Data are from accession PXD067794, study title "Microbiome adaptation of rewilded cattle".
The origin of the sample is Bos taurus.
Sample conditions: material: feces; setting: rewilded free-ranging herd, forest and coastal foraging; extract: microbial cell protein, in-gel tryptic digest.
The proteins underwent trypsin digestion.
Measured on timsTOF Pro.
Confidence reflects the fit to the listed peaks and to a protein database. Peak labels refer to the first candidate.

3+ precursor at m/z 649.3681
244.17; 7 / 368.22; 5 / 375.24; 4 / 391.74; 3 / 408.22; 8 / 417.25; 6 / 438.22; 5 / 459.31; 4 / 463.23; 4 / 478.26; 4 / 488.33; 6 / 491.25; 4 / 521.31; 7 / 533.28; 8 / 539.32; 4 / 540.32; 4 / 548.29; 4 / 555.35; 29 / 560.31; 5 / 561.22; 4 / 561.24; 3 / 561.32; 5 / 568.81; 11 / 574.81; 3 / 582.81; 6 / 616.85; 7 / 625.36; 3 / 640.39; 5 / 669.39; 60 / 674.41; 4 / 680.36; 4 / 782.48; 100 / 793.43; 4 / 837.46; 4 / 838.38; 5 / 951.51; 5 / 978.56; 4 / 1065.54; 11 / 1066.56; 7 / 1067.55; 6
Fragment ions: y2 = 244.17 | y5 = 555.35 | y6 = 669.39 | y7 = 782.48 | y7²⁺ = 391.74 | b3 = 375.24 | b4 = 488.33 | b5 = 674.41 | b6 = 837.46 | b7 = 951.51 | b8 = 1065.54 | b8²⁺ = 533.28 | b9²⁺ = 582.81 | y9-NH3 = 978.56 | internal LWY = 463.23
Peptide: VKFLWYNNVINPTLPK
P(correct): 99%
Modified residues: none
Calculated monoisotopic mass: 1945.0826 Da
Matched intensity: 67%
Cleavages seen: 10 of 15
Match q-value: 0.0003
Observed mass: 1945.082 Da
Order not fixed by the main ion series: V1-F3, P12-L14, P15-K16